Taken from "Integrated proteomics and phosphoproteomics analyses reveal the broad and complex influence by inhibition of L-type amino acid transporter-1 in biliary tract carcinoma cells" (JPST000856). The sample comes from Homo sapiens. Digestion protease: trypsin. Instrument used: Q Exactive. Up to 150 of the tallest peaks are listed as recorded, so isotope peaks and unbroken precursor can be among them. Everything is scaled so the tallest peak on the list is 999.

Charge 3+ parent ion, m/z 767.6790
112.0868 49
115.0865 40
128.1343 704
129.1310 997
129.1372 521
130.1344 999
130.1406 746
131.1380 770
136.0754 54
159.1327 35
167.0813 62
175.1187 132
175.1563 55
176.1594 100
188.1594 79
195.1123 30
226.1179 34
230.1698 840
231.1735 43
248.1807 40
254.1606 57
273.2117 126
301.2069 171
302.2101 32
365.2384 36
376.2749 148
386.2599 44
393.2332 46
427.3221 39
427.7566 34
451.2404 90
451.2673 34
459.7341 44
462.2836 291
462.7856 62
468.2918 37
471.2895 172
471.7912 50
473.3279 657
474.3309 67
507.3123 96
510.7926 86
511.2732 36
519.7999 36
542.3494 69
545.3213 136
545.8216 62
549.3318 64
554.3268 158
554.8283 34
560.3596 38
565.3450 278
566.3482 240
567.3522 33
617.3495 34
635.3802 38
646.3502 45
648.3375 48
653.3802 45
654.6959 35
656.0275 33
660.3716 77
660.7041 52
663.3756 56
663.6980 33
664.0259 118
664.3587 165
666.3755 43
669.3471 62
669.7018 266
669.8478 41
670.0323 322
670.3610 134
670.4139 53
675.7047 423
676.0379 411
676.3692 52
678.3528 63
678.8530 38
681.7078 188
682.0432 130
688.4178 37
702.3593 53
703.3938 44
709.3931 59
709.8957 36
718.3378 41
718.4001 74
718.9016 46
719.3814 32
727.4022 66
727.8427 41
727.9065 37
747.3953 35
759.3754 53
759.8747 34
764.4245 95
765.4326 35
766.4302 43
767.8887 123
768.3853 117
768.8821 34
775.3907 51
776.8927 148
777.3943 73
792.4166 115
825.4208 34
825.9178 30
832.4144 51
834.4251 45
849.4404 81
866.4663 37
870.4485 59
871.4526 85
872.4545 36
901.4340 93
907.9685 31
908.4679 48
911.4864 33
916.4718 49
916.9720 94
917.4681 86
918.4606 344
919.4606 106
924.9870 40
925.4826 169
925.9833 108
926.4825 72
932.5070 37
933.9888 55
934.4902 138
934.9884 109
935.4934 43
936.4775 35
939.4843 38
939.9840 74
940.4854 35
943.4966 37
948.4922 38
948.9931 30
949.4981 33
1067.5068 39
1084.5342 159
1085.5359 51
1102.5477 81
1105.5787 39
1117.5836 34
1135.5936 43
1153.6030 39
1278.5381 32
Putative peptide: unassigned
Measured neutral mass: 2300.015 Da